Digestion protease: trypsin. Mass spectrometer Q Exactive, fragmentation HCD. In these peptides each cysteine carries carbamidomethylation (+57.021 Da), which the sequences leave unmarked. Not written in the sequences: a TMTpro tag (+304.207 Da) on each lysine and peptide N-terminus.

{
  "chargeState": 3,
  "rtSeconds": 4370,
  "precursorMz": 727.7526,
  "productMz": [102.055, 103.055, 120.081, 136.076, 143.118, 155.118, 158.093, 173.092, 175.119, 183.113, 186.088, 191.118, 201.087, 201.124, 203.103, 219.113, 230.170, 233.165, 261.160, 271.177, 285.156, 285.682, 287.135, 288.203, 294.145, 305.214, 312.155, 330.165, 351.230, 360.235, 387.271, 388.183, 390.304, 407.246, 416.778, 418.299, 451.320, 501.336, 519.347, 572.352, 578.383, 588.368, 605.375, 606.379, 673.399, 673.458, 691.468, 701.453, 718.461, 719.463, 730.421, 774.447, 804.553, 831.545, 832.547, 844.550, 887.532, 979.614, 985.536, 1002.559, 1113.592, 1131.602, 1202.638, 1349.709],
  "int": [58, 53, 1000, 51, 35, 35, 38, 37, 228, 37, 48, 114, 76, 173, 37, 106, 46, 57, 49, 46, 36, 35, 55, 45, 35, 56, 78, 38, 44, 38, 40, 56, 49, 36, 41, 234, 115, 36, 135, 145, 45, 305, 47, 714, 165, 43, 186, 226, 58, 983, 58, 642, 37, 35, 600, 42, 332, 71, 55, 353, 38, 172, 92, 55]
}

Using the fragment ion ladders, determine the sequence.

The 3+ precursor ion, m/z 727.7526, has neutral mass 2180.236 Da.

Beginning at water plus a proton (19.018), read the y ions from the C-terminus:
y1 175.119: +156.101 = R
y2 288.203: +113.084 = L/I
y3 387.271: +99.068 = V
y5 572.352: +185.081 = maybe A + N, or G + Q; order not shown
y6 673.399: +101.047 = T
y7 774.447: +101.048 = T
y8 887.532: +113.085 = L/I
y9 1002.559: +115.027 = D
y10 1131.602: +129.043 = E
y11 1202.638: +71.036 = A
y12 1349.709: +147.071 = F
How far from the last y ion to MH+? 831.53 = a stretch of undetermined residues

b ladder, starting at 1.007 for a proton, read from the N-terminus:
b1 418.299: +417.292 = L/I with the terminal +304.21
b2 519.347: +101.048 = T
b3 606.379: +87.032 = S
b4 719.463: +113.084 = L/I
b5 832.547: +113.084 = L/I
b6 979.614: +147.067 = F

From these steps alone: LTSLLFAEDLTT{185.081}VLR. L = Leu or Ile.

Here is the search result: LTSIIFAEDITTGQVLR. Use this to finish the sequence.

The gap of 185.081 is GQ, calculated 185.080.
Whole peptide: calculated 2180.238 Da, measured 2180.236.

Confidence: firm
Ions assigned: F immonium (120.081), b4 (719.463), b3 (606.379), y7 (774.447), b5 (832.547), y9 (1002.559), y8 (887.532), b3-H2O (588.368), b1 (418.299), y1 (175.119), b4-H2O (701.453), a4 (691.468), int. SI (201.124), y10 (1131.602), y6 (673.399), y5 (572.352), b2 (519.347), int. FA-CO (191.118), int. FA (219.113), y11 (1202.638), int. DIT-H2O (312.155), int. AE (201.087), b6 (979.614), E immonium (102.055), int. IF-CO (233.165), int. TTGQ (388.183), whole tag (305.214), int. TGQ (287.135), y9-NH3 (985.536), y12 (1349.709), a1 (390.304), int. IF (261.160), int. GQ (186.088), y2-NH3 (271.177), a3 (578.383), y2 (288.203), y3 (387.271), y1-NH3 (158.093), int. DIT (330.165), y10-H2O (1113.592), a5 (804.553), int. TT (203.103), int. SI-H2O (183.113), int. AE-CO (173.092), b2-H2O (501.336), int. GQV (285.156)